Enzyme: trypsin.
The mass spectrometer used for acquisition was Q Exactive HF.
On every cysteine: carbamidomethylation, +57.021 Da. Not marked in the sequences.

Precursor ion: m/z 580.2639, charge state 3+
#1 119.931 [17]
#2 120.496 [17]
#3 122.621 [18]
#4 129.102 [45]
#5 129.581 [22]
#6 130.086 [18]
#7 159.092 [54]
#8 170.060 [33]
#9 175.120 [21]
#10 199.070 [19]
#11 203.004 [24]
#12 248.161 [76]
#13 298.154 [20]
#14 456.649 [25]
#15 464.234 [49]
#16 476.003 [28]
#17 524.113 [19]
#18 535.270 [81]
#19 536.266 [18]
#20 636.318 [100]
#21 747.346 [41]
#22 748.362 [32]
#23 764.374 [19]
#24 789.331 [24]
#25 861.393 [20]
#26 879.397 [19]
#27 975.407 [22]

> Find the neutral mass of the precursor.
1737.770 Da = 3 × (m/z − 1.00728).

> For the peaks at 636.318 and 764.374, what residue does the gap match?
The match is glutamine (Q): gap 128.056, residue mass 128.059.

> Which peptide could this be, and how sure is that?
1) WKEESEADQTASETK | secure, 99%

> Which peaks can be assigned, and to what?
ion	m/z
y1-H2O	129.10
y1-NH3	130.09
imm(W)	159.09
y2	248.16
b2-NH3	298.15
y4	464.23
y5	535.27
y6	636.32
y7-NH3	747.35
y7	764.37
b6	789.33
y8-H2O	861.39
y8	879.40
b8	975.41

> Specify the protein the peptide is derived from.
Permease IIC component (BATR1942_17130, A0ABN3ZFH6), residues 430 to 444.

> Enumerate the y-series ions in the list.
y2, y4, y5, y6, y7 and y8.